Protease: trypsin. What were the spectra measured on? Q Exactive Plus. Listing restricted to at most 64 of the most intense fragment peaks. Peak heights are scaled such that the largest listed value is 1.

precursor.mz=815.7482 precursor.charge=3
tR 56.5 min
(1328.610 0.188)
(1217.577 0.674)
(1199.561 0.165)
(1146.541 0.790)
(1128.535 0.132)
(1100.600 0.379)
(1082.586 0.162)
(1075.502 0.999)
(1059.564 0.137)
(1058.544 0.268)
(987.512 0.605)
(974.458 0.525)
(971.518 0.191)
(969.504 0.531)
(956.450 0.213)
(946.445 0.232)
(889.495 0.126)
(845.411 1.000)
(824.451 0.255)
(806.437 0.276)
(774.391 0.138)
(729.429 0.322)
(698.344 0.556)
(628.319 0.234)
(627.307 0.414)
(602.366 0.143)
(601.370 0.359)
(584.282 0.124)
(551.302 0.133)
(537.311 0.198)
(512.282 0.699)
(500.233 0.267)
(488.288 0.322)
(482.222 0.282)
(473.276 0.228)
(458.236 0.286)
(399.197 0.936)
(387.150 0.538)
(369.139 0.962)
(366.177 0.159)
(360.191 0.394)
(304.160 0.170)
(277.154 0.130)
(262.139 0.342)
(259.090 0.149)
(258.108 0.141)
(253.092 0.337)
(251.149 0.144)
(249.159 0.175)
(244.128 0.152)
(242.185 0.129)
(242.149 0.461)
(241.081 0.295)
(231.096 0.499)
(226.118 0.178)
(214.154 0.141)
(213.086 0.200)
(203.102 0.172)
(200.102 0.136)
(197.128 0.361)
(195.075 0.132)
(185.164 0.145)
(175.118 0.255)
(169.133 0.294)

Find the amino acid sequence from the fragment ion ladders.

The precursor at m/z 815.7482, charge 3+, has a neutral mass of 2444.223 Da.

y-ion series, C-terminus onward, starting at 19.018 (water plus a proton):
y2 262.139: +243.121 = a gap that fits D + K, or R + S (order open)
y3 399.197: +137.058 = H
y4 512.282: +113.085 = L/I
y5 627.307: +115.025 = D
y6 698.344: +71.037 = A
y7 845.411: +147.067 = F
y8 974.458: +129.047 = E
y9 1075.502: +101.044 = T
y10 1146.541: +71.039 = A
y11 1217.577: +71.036 = A
Mass difference, last y ion to MH+: 1227.65 = a gap that this step does not resolve

b ions, from the N-terminus, starting at a proton (1.007):
b2 259.090: +258.083 = perhaps E + E
b3 387.150: +128.060 = Q
b4 500.233: +113.083 = L/I
b ion 824.451: +324.218 = a gap that this step does not resolve
b ion 987.512: +163.061 = Y
b ion 1100.600: +113.088 = L/I

From b 1100.600, y 1217.577 and the neutral mass: 128.06 = Q

These steps get as far as [258.083 Da]QL[324.218 Da]YLQAATEFADLH[243.121 Da], leaving the gaps open. L = Leu or Ile.

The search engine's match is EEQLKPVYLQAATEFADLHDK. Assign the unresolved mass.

EE weighs 258.085, for the gap of 258.083.
KPV weighs 324.216, for the gap of 324.218.
DK weighs 243.122, for the gap of 243.121.
Peptide mass: 2444.222 Da (calculated).

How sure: 99%
Labelled peaks: 845.411 = y7, 1075.502 = y9, 369.139 = b3-H2O, 399.197 = y3, 1146.541 = y10, 512.282 = y4, 1217.577 = y11, 987.512 = b8, 698.344 = y6, 387.150 = b3, 969.504 = b8-H2O, 974.458 = y8, 231.096 = a2, 242.149 = int(QL), 627.307 = y5, 360.191 = int(PVY), 1100.600 = b9, 197.128 = int(PV), 262.139 = y2, 253.092 = int(HD), 488.288 = int(KPVY), 241.081 = b2-H2O, 169.133 = int(PV-CO), 482.222 = b4-H2O, 806.437 = b7-H2O, 500.233 = b4, 824.451 = b7, 473.276 = int(PVYL), 956.450 = y8-H2O, 1328.610 = y12-NH3, 249.159 = int(YL-CO), 1199.561 = y11-H2O, 1082.586 = b9-H2O, 366.177 = int(DLH), 244.128 = y2-H2O, 259.090 = b2, 251.149 = int(LH), 258.108 = int(EQ), 214.154 = int(QL-CO), 200.102 = y3^2+, 1128.535 = y10-H2O, 277.154 = int(YL), 242.185 = int(LK)